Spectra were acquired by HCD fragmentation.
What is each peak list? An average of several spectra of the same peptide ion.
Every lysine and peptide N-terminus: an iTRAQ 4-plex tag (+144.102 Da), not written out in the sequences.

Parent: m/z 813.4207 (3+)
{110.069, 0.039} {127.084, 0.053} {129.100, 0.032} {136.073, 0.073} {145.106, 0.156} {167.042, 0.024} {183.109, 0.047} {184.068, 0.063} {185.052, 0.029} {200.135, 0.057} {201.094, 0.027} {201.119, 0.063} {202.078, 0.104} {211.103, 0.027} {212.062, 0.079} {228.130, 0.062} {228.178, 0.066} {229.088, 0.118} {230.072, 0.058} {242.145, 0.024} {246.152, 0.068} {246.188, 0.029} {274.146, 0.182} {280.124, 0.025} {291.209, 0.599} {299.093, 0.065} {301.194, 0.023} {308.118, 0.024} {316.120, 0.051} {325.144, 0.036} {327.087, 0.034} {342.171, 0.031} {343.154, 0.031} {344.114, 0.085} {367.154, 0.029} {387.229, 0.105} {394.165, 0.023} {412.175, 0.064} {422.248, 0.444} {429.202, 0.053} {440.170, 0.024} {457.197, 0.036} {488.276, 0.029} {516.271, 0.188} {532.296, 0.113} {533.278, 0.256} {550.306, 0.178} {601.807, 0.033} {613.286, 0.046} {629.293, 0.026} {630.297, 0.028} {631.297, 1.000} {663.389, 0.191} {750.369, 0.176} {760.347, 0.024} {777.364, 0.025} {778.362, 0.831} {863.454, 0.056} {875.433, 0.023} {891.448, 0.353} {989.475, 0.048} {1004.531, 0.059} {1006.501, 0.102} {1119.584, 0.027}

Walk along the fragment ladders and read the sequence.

The neutral mass of the precursor (m/z 813.4207, 3+) is 2437.240 Da.

y series | from C-terminus | start H2O + H+ (19.018):
y1 291.209: +272.191 = K(+144.10)
y2 422.248: +131.039 = M
y3 550.306: +128.058 = Q
y4 663.389: +113.083 = L/I
y? 1006.501: +343.112 = residues left unassigned
y? 1119.584: +113.083 = L/I
Delta mass, final y ion to intact peptide (MH+): 1318.66 = residues left unassigned

b series, N-terminal end first, starting from the mass of a proton (1.007):
b1 274.146: +273.139 = E with the terminal +144.10
b2 387.229: +113.083 = L/I
b3 516.271: +129.042 = E
b4 631.297: +115.026 = D
b5 778.362: +147.065 = F
b6 891.448: +113.086 = L/I
b7 1004.531: +113.083 = L/I

Joining the ladders at b 1004.531 and y 1119.584: 315.14 = a mass that would fit E + W

The steps fix ELEDFLL[315.14]L[343.112]LQMK, where a mass stands for residues that they leave open. Read L as L or I.

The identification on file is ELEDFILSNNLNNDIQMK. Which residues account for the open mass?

315.14 Da is SNN, whose residues add up to 315.118.
343.112 Da is NND, whose residues add up to 343.113.
Its calculated mass is 2437.240 Da, and the precursor gives 2437.240.

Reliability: 99%
Fragment annotation: 291.209 is y1 +K; 422.248 is y2 +M; 550.306 is y3 +Q; 663.389 is y4 +I; 1006.501 is y7 +NND; 1119.584 is y8 +L; 274.146 is b1 +E; 387.229 is b2 +L; 516.271 is b3 +E; 631.297 is b4 +D; 778.362 is b5 +F; 891.448 is b6 +I; 1004.531 is b7 +L; 532.296 is y3-H2O; 533.278 is y3-NH3; 875.433 is y6-NH3; 989.475 is y7-NH3; 613.286 is b4-H2O; 760.347 is b5-H2O; 246.152 is a1; 488.276 is a3; 750.369 is a5; 863.454 is a6; 183.109 is LS-H2O internal; 184.068 is SN-H2O internal; 200.135 is NL-CO internal; 201.094 is NN-CO internal; 201.119 is LS internal; 202.078 is SN internal; 228.130 is NL internal; 229.088 is NN internal; 230.072 is ND internal; 242.145 is IQ internal; 316.120 is SNN internal; 342.171 is NNL internal; 343.154 is NDI internal; 344.114 is NND internal; 429.202 is LSNN internal; 457.197 is LNND internal; 145.106 is intact tag